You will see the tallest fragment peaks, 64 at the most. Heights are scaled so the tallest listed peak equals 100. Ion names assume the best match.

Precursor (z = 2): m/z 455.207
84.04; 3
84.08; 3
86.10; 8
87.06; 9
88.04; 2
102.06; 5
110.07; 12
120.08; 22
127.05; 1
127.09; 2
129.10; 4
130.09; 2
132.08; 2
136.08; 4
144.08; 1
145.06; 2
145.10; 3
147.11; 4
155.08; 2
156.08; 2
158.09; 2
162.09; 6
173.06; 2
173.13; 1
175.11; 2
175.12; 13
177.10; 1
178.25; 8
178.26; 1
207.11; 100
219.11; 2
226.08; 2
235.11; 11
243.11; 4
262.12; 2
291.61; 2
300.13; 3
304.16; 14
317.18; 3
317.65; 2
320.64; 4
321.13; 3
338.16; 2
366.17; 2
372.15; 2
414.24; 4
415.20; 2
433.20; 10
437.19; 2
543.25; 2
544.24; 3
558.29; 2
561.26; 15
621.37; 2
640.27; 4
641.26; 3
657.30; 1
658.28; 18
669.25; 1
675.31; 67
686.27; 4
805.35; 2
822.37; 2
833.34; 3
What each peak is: 175.12 y1 | 304.16 y2 | 433.20 y3 | 561.26 y4 | 675.31 y5 | 338.16 y5 2+ | 822.37 y6 | 235.11 b2 | 158.09 y1-NH3 | 415.20 y3-H2O | 543.25 y4-H2O | 544.24 y4-NH3 | 657.30 y5-H2O | 658.28 y5-NH3 | 805.35 y6-NH3 | 207.11 a2 | 243.11 int. NQ | 262.12 int. FN | 372.15 int. NQE | 84.04 immonium E-H2O | 87.06 immonium N | 102.06 immonium E | 120.08 immonium F
Candidate: SFNQEER
Confidence: secure, 99%
Mods: none | Calculated mass: 908.3988 Da | Intensity explained: 72% | Bonds covered: 6 of 6 | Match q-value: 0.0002 | Measured neutral mass: 908.399 Da | Order not fixed by the main ion series: none

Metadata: The origin of the sample is Homo sapiens. Recorded for this sample: material: cell lysate affinity pull-down; extract: anti-HA pull-down. The digesting enzyme was trypsin. The measurements used Orbitrap Fusion Lumos as the mass spectrometer and HCD for fragmentation.